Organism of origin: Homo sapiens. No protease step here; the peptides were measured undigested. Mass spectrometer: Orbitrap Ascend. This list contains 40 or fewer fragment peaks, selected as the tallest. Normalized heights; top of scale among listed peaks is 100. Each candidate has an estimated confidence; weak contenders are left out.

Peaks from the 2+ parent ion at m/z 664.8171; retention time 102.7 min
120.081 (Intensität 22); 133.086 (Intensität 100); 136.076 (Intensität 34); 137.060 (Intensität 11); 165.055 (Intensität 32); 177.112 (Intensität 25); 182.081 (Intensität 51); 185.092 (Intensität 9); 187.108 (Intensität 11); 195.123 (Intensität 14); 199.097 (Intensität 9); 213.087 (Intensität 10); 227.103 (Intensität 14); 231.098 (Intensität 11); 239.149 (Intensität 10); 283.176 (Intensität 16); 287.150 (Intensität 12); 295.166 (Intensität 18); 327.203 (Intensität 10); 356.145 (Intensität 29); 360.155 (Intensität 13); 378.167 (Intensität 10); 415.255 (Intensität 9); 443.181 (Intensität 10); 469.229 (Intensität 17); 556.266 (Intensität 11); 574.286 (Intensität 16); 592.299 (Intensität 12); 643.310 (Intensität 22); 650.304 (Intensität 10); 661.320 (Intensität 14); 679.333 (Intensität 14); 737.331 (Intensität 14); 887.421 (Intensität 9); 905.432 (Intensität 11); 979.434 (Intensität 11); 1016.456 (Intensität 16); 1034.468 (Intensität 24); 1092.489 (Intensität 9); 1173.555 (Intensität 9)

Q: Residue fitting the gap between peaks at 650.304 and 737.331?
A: Delta = 87.027; match: serine (S) (residue mass 87.032).

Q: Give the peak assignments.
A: 120.081 (immonium F), 136.076 (immonium Y), 182.081 (y1), 185.092 (internal SP), 213.087 (b2-H2O), 227.103 (internal PE), 231.098 (b2), 295.166 (y2), 356.145 (internal PEE), 360.155 (b3-H2O), 378.167 (b3), 443.181 (internal SPEE), 469.229 (internal PEEL), 574.286 (b5-H2O), 592.299 (b5), 650.304 (y5), 661.320 (b6-H2O), 679.333 (b6), 737.331 (y6), 887.421 (b8-H2O), 905.432 (b8), 1016.456 (b9-H2O), 1034.468 (b9)

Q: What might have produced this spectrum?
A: ETFLTSPEELY (very high, 99%)

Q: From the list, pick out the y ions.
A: y1, y2, y5 and y6.

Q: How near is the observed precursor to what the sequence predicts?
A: The deviation from the calculated m/z of 664.8165 is +1.0 ppm.

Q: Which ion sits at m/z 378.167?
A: That's b3 at m/z 378.167, in other words the first 3 residues (ETF), charge 1+.